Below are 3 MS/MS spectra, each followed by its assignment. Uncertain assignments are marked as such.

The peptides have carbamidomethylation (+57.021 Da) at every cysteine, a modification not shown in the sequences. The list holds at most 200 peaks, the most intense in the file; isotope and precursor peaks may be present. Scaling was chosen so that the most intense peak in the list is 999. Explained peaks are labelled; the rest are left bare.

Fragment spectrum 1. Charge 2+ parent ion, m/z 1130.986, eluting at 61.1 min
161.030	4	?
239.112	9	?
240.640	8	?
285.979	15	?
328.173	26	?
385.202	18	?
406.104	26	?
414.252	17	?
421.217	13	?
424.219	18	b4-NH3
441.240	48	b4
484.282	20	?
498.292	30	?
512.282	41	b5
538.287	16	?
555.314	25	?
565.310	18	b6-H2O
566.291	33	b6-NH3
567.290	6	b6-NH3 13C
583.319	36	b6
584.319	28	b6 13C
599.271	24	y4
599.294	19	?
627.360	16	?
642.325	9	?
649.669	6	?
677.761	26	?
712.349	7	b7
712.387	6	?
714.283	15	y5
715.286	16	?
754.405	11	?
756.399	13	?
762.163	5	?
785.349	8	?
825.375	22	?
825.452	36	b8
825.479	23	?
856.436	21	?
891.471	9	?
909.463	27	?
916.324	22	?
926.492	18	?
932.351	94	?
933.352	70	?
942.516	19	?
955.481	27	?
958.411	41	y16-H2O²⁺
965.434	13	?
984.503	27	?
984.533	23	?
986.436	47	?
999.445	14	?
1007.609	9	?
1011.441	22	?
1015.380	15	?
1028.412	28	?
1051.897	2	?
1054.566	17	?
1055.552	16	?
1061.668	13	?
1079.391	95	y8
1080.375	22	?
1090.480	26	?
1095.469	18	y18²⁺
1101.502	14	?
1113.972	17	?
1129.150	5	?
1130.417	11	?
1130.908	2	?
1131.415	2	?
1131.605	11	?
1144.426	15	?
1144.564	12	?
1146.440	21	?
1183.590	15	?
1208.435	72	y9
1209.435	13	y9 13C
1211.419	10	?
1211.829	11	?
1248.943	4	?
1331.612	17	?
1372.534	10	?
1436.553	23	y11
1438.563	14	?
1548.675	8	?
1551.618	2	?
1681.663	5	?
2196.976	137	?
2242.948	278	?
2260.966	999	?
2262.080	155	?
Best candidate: AQQLAAELEVEMM(+31.99)ADM(+15.99)YNR
Reliability: low
Lower-ranked matches: AQQLAAELEVEM(+31.99)MADM(+15.99)YNR [low]
Species: Bos taurus

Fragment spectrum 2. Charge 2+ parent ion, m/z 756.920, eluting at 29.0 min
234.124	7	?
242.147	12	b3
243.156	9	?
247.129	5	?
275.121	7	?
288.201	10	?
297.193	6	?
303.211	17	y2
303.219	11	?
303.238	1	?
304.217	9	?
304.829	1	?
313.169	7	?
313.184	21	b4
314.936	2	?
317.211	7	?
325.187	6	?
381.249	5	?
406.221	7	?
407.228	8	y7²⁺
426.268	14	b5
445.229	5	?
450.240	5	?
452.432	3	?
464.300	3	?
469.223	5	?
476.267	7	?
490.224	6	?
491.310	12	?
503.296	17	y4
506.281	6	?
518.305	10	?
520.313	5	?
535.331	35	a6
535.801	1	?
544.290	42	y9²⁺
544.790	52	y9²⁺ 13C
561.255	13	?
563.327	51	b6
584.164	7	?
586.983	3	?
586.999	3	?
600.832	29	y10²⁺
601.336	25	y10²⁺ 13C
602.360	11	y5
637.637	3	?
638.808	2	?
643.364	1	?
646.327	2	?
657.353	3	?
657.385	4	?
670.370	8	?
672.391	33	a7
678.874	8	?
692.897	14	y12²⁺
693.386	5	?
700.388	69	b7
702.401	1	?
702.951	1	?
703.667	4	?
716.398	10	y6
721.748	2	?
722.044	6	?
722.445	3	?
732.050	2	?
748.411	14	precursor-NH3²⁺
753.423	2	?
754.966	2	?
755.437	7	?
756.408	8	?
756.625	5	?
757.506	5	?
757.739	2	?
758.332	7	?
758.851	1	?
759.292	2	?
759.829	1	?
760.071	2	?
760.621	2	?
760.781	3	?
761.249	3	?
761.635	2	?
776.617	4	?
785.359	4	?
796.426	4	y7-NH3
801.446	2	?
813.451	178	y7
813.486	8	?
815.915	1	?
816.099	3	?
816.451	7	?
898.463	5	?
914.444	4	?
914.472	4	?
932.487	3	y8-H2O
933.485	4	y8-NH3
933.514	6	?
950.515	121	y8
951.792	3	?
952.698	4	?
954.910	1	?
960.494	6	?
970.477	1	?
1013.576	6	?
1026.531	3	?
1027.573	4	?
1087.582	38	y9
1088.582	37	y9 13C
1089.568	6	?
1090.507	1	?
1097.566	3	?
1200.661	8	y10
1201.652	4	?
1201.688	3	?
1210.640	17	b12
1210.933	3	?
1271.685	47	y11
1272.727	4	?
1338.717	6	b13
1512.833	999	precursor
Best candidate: GAIAIHHPNVAEKR
Reliability: high
Lower-ranked matches: nothing close
Modifications: none
Chemical formula: C66H109N23O18
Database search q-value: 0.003
Species: Achromobacter lyticus

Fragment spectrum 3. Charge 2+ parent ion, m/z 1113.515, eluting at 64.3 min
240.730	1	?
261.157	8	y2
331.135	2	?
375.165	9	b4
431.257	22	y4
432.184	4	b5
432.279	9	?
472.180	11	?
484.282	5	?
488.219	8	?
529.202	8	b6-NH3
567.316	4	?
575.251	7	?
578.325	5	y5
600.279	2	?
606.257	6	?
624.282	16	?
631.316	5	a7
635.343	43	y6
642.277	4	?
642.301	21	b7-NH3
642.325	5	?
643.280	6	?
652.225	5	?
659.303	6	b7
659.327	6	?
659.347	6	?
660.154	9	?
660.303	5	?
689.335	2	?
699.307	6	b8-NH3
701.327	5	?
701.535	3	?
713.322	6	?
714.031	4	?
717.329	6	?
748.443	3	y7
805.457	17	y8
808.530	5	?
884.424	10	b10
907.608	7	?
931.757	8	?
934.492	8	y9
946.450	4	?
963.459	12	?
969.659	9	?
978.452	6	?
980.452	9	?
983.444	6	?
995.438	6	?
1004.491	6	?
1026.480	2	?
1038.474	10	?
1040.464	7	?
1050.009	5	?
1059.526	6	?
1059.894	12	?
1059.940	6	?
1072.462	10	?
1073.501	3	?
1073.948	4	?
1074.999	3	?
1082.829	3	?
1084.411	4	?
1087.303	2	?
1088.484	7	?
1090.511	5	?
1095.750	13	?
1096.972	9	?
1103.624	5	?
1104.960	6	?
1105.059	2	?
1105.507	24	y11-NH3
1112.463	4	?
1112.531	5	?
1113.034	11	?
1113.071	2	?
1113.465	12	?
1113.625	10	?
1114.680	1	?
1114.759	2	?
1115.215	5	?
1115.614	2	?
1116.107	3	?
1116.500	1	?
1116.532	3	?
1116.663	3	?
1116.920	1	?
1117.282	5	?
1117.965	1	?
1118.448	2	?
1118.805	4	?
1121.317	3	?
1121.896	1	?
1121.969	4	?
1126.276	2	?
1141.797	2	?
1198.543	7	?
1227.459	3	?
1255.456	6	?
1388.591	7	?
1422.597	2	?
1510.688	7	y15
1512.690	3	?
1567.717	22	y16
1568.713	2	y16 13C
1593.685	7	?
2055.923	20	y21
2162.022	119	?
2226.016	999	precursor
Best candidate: GIGM(+15.99)GNLGPAGM(+31.99)GMEGIGFGINK
Reliability: very low
Lower-ranked matches: GIGM(+15.99)GNLGPAGMGM(+31.99)EGIGFGINK [very low]

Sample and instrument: This sample is of Bos taurus origin. Peptides were generated by digestion with trypsin. Tandem mass spectra were obtained on timsTOF Pro.